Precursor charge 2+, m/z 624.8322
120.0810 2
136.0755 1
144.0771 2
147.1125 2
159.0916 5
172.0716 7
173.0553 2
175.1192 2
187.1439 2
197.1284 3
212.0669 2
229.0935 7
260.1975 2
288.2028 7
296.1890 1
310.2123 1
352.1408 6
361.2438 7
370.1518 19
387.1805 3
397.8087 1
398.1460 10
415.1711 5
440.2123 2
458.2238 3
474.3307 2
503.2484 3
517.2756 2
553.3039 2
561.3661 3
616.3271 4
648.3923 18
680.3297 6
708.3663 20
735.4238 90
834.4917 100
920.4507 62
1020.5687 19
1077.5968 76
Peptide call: [Carbamyl]-QGWVSSSLTLK, 0.65
Peak assignments: 834.4917 = y8, 735.4238 = y7, 1077.5968 = y10, 1020.5687 = y9, 648.3923 = y6, 398.1460 = b3-NH3, 361.2438 = y3, 172.0716 = b1, 229.0935 = b2, 415.1711 = b3, 159.0916 = imm. W, 616.3271 = precursor-NH3²⁺, 561.3661 = y5, 387.1805 = a3, 144.0771 = a1, 147.1125 = y1, 474.3307 = y4, 212.0669 = b2-NH3, 260.1975 = y2

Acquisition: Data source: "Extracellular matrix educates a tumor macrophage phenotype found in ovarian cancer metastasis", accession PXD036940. Sampled organism(s): Homo sapiens. Recorded for this sample: clinical group: ovarian cancer metastasis; extract: ECM enrichment, urea solubilization, trypsin digest. Peptides were generated by digestion with trypsin. For these measurements the instrument was Q Exactive.